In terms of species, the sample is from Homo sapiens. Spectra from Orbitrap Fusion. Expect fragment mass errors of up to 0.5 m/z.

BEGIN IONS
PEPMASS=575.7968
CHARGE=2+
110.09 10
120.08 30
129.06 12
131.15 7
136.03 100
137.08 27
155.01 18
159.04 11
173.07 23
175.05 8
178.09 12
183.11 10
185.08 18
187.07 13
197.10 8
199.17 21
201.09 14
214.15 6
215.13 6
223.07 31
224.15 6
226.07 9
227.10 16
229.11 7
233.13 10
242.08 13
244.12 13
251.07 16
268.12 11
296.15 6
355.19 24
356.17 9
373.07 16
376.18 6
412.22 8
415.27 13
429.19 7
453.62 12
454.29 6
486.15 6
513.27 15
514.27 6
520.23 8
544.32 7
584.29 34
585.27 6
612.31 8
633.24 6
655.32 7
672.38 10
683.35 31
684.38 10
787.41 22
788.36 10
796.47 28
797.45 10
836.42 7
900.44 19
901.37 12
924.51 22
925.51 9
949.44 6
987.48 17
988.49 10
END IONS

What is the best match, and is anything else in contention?
YSIDQEFLK[+8.0142] [99%]

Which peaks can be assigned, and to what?
y1+ at 155.01 | y2+ at 268.12 | y3+ at 415.27 | y4+ at 544.32 | y5+ at 672.38 | y6+ at 787.41 | y7+ at 900.44 | y8+ at 987.48 | b2+ at 251.07 | y5-NH3+ at 655.32 | b2-H2O+ at 233.13 | a2+ at 223.07 | immonium F at 120.08 | y6+ iso1 at 788.36 | y7+ iso1 at 901.37 | y8+ iso1 at 988.49

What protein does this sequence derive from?
Neurolysin, mitochondrial (NLN, Q9BYT8), residues 373 to 381.